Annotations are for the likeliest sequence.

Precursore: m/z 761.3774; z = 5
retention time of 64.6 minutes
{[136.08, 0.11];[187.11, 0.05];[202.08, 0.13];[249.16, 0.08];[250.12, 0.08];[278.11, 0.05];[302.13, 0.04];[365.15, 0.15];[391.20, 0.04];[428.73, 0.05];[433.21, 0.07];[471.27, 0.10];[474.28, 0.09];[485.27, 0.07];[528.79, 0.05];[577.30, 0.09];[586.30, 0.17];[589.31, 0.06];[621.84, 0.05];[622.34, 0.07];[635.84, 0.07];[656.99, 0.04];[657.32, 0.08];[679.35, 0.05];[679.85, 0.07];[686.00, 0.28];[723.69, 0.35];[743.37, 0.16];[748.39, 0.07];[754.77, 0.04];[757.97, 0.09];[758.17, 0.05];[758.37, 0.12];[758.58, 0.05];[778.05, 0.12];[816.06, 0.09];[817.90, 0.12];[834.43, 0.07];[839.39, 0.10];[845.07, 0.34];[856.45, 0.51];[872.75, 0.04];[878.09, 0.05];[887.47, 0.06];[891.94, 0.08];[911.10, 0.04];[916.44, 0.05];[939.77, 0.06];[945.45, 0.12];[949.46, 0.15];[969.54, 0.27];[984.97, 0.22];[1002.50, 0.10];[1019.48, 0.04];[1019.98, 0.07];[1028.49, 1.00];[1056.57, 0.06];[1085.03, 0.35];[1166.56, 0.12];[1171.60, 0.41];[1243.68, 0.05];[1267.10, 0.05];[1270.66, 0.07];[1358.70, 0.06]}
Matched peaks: 474.28 = y3 | 589.31 = y4 | 887.47 = y7 | 1002.50 = y8 | 1243.68 = y10 | 622.34 = y10++ | 1358.70 = y11 | 679.85 = y11++ | 748.39 = y12++ | 834.43 = y14++ | 891.94 = y15++ | 949.46 = y16++ | 984.97 = y17++ | 656.99 = y17+++ | 1028.49 = y18++ | 686.00 = y18+++ | 1085.03 = y19++ | 723.69 = y19+++ | 1166.56 = y20++ | 778.05 = y20+++ | 816.06 = y21+++ | 1267.10 = y22++ | 845.07 = y22+++ | 878.09 = y23+++ | 916.44 = y24+++ | 945.45 = y25+++ | 743.37 = b7 | 856.45 = b8 | 428.73 = b8++ | 969.54 = b9 | 485.27 = b9++ | 1056.57 = b10 | 528.79 = b10++ | 1171.60 = b11 | 586.30 = b11++ | 1270.66 = b12 | 635.84 = b12++ | 679.35 = b13++ | 817.90 = b15++ | 1019.48 = y18-H2O++ | 1019.98 = y18-NH3++ | 577.30 = b11-H2O++ | 757.97 = p-NH3^5 | 187.11 = internal-VS | 202.08 = internal-SN | 250.12 = internal-NY-CO | 278.11 = internal-NY | 302.13 = internal-SDV | 365.15 = internal-SNY | 391.20 = internal-NYI | 136.08 = Imm-Y | 657.32 = y17+++ iso1 | 758.17 = p-NH3^5 iso1 | 758.37 = p-NH3^5 iso2 | 758.58 = p-NH3^5 iso3
Candidate peptides:
1. ATDLRADLLSDVSNYISADDTAHDLKDANIDWLR (very high, 99%)
Theoretical neutral mass: 3801.8446 Da | Bond coverage: 21 of 33 | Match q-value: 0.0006 | Source protein: Condensin complex subunit dpy-26 (dpy-26, G5EGE9) | Measured neutral mass: 3801.851 Da

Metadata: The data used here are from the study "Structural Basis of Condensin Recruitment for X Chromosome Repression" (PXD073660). Organism: Caenorhabditis elegans. The study asks how the C. elegans dosage compensation condensin IDC is recruited to the X chromosomes and identifies SDC-3 as an adaptor binding the DPY-27 elbow. Purified recombinant condensin IDC subcomplexes and SDC-3 fragments were cross-linked with BS3 and analysed by cross-linking mass spectrometry to support cryo-EM structural modelling. The sample: treatment: BS3 cross-linking; dose: 0.5 mM BS3; extract: in-gel trypsin digest of cross-linked bands. Protease for the digest: trypsin. Spectra were acquired on Orbitrap Ascend.